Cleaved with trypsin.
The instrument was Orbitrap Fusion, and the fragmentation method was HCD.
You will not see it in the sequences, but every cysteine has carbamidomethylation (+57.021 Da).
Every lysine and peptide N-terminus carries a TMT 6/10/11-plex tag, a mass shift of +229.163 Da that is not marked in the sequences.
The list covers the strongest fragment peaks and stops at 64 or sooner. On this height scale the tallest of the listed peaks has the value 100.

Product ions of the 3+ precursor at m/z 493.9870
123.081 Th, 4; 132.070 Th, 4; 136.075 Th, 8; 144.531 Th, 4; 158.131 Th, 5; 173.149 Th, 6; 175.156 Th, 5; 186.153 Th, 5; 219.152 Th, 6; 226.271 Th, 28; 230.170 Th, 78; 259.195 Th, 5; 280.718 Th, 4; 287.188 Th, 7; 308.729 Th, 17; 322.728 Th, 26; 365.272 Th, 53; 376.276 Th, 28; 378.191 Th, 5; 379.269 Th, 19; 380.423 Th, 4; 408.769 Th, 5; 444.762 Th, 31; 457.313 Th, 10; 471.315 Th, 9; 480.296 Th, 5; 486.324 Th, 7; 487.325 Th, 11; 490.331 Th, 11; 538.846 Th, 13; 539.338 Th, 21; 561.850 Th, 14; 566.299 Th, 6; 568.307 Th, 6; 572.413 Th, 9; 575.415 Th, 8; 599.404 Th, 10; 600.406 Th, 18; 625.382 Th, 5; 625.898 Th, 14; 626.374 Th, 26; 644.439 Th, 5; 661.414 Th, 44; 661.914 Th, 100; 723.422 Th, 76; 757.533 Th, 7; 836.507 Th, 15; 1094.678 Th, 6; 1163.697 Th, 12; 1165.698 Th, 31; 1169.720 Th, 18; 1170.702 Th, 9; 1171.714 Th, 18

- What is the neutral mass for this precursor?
  1478.939 Da [(m/z − 1.00728) × 3].

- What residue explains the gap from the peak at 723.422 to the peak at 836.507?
  They sit 113.085 apart, and that matches leucine or isoleucine (L/I) (residue mass 113.084).

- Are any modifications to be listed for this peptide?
  No, none to report.

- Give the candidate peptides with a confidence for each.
  GKLPSYK [99%]

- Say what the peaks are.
  - cleaved tag, 230.170
- y4, 723.422
- y1, 376.276
- b2^2, 322.728
- y3, 626.374
- y2, 539.338
- b3^2, 379.269
- y5, 836.507
- b5^2, 471.315
- Imm-Y, 136.075
- b1, 287.188
- b3, 757.533
- a1, 259.195